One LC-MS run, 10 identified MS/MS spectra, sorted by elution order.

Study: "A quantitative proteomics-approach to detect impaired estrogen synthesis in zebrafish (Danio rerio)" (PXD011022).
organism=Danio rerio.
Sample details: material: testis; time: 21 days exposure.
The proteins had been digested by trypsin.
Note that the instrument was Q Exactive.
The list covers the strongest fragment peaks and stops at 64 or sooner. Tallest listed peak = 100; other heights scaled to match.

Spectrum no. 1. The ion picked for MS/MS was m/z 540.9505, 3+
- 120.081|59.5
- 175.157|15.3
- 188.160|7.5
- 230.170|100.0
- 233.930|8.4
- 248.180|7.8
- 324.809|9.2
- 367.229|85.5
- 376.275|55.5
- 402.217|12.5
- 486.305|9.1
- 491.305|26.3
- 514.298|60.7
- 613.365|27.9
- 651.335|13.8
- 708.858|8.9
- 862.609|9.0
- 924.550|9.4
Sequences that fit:
#1 (tmt)-HFVLDEC(cam)DK(tmt) - 0.99
Identified fragments: 120.081 [imm F], 230.170 [tag ion], 367.229 [b(1)+], 376.275 [y(1)+], 486.305 [a(2)+], 491.305 [y(2)+], 514.298 [b(2)+], 613.365 [b(3)+], 651.335 [y(3)+]

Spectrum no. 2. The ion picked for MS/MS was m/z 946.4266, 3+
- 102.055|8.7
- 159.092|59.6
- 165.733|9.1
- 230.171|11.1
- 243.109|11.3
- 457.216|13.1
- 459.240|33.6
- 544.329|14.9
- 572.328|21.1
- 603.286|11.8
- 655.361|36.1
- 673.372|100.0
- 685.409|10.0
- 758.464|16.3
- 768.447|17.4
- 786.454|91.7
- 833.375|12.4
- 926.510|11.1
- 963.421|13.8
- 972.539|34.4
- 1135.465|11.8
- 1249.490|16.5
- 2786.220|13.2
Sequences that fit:
#1 (tmt)-DNLTLWTSDNQADGDETEEGRQN - 0.90
Taxon: Danio rerio
Identified fragments: 102.055 [imm E], 159.092 [imm W], 230.171 [tag ion], 243.109 [y(2)-H2O+], 457.216 [y(4)-NH3+], 459.240 [b(2)+], 544.329 [a(3)+], 572.328 [b(3)+], 603.286 [y(5)+], 655.361 [b(4)-H2O+], 673.372 [b(4)+], 758.464 [a(5)+], 768.447 [b(5)-H2O+], 786.454 [b(5)+], 833.375 [y(7)+], 972.539 [b(6)+], 1249.490 [y(11)+]

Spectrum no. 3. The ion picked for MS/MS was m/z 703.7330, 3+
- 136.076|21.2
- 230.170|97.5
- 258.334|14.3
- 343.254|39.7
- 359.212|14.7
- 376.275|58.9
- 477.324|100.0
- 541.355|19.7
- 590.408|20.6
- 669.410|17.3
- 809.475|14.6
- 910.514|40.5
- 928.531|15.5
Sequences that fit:
#1 (tmt)-LPTQASTLYSNNITK(tmt) - 0.99
Taxon: Danio rerio
Identified fragments: 136.076 [imm Y], 230.170 [tag ion], 343.254 [b(1)+], 376.275 [y(1)+], 477.324 [y(2)+], 541.355 [b(3)+], 590.408 [y(3)+], 669.410 [b(4)+], 809.475 [b(6)-H2O+], 910.514 [b(7)-H2O+], 928.531 [b(7)+]

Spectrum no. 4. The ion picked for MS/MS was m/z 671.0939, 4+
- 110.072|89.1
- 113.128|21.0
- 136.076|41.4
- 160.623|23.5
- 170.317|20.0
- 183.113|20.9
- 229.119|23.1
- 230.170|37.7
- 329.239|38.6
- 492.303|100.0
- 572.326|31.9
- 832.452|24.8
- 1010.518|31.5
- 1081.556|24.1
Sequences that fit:
#1 (tmt)-VYPWGTVEVENPAHSDFVHLR - 0.90
Taxon: Danio rerio
Identified fragments: 110.072 [imm H], 136.076 [imm Y], 229.119 [int. VE], 230.170 [tag ion], 329.239 [b(1)+], 492.303 [b(2)+], 832.452 [b(5)+], 1010.518 [y(8)+], 1081.556 [y(9)+]

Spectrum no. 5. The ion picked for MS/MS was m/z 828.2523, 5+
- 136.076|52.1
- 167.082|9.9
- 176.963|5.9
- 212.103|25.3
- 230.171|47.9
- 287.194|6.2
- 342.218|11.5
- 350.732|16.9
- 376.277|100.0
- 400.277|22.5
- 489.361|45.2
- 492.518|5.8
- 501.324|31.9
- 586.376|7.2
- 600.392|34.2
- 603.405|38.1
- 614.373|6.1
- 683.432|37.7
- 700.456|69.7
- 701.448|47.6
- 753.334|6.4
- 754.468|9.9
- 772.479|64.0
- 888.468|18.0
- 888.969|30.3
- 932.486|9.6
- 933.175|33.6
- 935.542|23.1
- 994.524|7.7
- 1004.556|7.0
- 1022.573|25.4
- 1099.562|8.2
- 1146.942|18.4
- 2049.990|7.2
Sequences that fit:
#1 (tmt)-GITVTAYSPLGSPDRPWAK(tmt)PEDPSLLDDPNIK(tmt) - 0.90
Taxon: Danio rerio
Identified fragments: 136.076 [imm Y], 212.103 [int. PN], 230.171 [tag ion], 287.194 [b(1)+], 342.218 [y(4)-NH3++], 350.732 [y(4)++], 376.277 [y(1)+], 400.277 [b(2)+], 489.361 [y(2)+], 501.324 [b(3)+], 586.376 [y(3)-NH3+], 600.392 [b(4)+], 603.405 [y(3)+], 683.432 [b(5)-H2O+], 700.456 [y(4)+], 701.448 [b(5)+], 754.468 [b(6)-H2O+], 772.479 [b(6)+], 933.175 [b(22)+++], 935.542 [b(7)+], 994.524 [b(24)+++], 1004.556 [b(8)-H2O+], 1022.573 [b(8)+]

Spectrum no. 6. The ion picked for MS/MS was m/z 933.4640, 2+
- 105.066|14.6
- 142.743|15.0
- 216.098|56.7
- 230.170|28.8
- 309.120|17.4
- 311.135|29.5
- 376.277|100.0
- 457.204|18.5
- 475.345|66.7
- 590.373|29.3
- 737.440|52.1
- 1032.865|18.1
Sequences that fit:
#1 (ac)-ASQQSEVDELFDVK(tmt) - 0.90
Taxon: Danio rerio
Identified fragments: 216.098 [int. SQ], 230.170 [tag ion], 311.135 [b(3)-H2O+], 376.277 [y(1)+], 457.204 [b(4)+], 475.345 [y(2)+], 590.373 [y(3)+], 737.440 [y(4)+]

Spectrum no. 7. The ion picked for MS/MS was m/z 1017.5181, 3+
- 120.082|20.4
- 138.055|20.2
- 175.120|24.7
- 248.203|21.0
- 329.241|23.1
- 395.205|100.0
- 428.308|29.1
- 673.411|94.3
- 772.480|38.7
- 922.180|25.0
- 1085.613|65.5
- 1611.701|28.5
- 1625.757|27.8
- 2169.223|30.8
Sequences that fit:
#1 (tmt)-VVSTGVQQGIPMPSFTTALSFYDGYR - 0.90
Taxon: Danio rerio
Identified fragments: 120.082 [imm F], 175.120 [y(1)+], 329.241 [b(1)+], 395.205 [y(3)+], 428.308 [b(2)+], 673.411 [b(5)+], 772.480 [b(6)+], 1085.613 [b(9)+]

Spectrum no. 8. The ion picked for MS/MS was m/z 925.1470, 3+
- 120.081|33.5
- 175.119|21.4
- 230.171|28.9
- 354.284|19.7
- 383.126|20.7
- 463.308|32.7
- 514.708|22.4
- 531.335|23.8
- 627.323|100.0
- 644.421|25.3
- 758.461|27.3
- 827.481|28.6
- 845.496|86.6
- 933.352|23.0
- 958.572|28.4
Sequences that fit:
#1 (tmt)-STLINSLFLTDLYSGEYPGPSNR - 0.90
Taxon: Danio rerio
Identified fragments: 120.081 [imm F], 175.119 [y(1)+], 230.171 [tag ion], 531.335 [b(3)+], 627.323 [y(6)+], 644.421 [b(4)+], 758.461 [b(5)+], 827.481 [b(6)-H2O+], 845.496 [b(6)+], 958.572 [b(7)+]

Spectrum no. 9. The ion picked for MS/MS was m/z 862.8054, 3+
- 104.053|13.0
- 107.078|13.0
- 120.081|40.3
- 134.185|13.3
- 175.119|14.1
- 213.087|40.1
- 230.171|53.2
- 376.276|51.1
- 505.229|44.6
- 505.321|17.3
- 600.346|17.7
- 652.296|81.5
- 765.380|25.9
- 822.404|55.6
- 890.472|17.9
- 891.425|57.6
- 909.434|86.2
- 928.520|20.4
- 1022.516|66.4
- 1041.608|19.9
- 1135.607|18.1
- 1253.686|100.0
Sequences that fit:
#1 (tmt)-C(cam)DFIGSLIVVPDISQLATPGVR - 0.99
Taxon: Danio rerio
Identified fragments: 120.081 [imm F], 175.119 [y(1)+], 213.087 [int. PD], 230.171 [tag ion], 505.229 [b(2)+], 600.346 [y(6)+], 652.296 [b(3)+], 765.380 [b(4)+], 822.404 [b(5)+], 891.425 [b(6)-H2O+], 909.434 [b(6)+], 928.520 [y(9)+], 1022.516 [b(7)+], 1041.608 [y(10)+], 1135.607 [b(8)+], 1253.686 [y(12)+]

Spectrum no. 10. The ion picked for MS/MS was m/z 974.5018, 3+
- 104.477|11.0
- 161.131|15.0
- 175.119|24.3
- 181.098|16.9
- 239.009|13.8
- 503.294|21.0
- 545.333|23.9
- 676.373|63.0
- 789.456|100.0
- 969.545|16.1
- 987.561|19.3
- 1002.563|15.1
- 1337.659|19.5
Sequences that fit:
#1 (tmt)-ALMMLPTIIADNAGYDSAELVSQLR - 0.90
Taxon: Danio rerio
Identified fragments: 175.119 [y(1)+], 503.294 [y(4)+], 545.333 [b(3)+], 676.373 [b(4)+], 789.456 [b(5)+], 969.545 [b(7)-H2O+], 987.561 [b(7)+], 1002.563 [y(9)+], 1337.659 [y(12)+]